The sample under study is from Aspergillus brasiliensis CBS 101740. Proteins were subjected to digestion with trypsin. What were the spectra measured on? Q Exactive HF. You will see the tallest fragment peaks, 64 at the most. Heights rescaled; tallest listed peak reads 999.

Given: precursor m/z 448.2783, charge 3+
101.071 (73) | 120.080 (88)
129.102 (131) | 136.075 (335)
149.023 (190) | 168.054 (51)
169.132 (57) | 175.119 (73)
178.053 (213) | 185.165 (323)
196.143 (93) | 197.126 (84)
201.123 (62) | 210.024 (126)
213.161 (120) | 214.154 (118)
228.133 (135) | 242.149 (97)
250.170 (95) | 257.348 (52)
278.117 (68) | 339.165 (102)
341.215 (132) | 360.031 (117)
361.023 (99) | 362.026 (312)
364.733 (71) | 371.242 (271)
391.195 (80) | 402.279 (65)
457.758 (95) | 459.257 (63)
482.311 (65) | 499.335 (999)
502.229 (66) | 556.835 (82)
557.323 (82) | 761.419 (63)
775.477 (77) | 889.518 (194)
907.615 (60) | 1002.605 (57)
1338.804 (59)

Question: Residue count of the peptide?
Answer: A total of 11 residues.

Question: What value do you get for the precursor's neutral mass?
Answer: That works out to 1341.813 Da: (m/z − 1.00728) × 3.

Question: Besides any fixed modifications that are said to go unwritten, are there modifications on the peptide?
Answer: No modification to report.

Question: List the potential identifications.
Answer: IVQLNYIPVRK, near certain, 99%

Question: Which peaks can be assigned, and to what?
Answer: 402.279 [y3]; 499.335 [y4]; 250.170 [y4 2+]; 775.477 [y6]; 889.518 [y7]; 1002.605 [y8]; 213.161 [b2]; 341.215 [b3]; 129.102 [y1-H2O]; 482.311 [y4-NH3]; 557.323 [y9-NH3 2+]; 185.165 [a2]; 169.132 [internal PV-CO]; 197.126 [internal PV]; 214.154 [internal QL-CO]; 228.133 [internal VQ]; 242.149 [internal QL]; 391.195 [internal LNY]; 101.071 [Q immonium]; 136.075 [Y immonium]

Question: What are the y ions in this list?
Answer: y3, y4, y6, y7 and y8.

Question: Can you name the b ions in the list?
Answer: b2 and b3.

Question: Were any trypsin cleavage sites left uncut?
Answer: 1 missed: after R10.

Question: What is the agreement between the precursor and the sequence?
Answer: Using the theoretical m/z of 448.2784, one obtains an error of -0.1 ppm.